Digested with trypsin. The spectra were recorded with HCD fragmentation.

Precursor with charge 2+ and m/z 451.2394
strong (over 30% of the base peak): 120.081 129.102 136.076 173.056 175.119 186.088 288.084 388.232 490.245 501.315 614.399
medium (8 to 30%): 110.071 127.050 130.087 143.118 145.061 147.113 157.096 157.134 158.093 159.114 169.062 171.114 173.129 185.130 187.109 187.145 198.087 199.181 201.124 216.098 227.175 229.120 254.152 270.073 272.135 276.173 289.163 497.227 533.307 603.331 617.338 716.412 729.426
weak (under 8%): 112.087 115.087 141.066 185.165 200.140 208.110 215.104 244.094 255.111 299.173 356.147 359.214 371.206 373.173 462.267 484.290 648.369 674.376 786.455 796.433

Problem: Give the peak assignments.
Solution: immonium R-NH3 at 112.087, a2 at 145.061, y1-NH3 at 158.093, b2 at 173.056, y1 at 175.119, int. LL-CO at 199.181, int. DL-CO at 201.124, int. LL at 227.175, int. DL at 229.120, b3-H2O at 270.073, y2-NH3 at 272.135, b3 at 288.084, y2 at 289.163, y3-NH3 at 371.206, y3 at 388.232, y4-NH3 at 484.290, y4 at 501.315, y5 at 614.399, y6 at 729.426, y7 at 786.455

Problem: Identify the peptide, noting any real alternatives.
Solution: DGDLLVNR (confidence 99%)